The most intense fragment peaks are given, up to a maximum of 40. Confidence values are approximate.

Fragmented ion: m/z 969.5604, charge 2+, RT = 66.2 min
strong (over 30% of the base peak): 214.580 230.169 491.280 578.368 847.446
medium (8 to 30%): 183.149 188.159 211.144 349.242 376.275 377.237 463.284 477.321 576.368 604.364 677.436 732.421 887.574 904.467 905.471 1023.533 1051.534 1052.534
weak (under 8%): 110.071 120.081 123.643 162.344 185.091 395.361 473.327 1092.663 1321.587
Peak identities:
- 376.28: y1 +K[TMT6plex]
- 477.32: y2 +T
- 578.37: y3 +T
- 677.44: y4 +V
- 887.57: y6 +PL
- 377.24: b1 +[TMT6plex]-F
- 491.28: b2 +N
- 604.36: b3 +L
- 732.42: b4 +Q
- 847.45: b5 +D
- 904.47: b6 +G
- 1051.53: b7 +F
- 349.24: a1
- 463.28: a2
- 576.37: a3
- 183.15: internal PL-28
- 211.14: internal PL
- 120.08: imm(F)
- 230.17: whole tag
Suggested sequence: [TMT6plex]-FNLQDGFPLVTTK[TMT6plex]
Certainty: confident, 99%
Elemental formula: C85[13C]8H146N18[15N]2O24 | Monoisotopic mass: 1937.1028 Da | Matched intensity: 77% | Backbone bonds with an ion: 11 of 12 | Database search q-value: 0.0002 | Precursor neutral mass: 1937.106 Da

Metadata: Proteins were proteolysed with trypsin.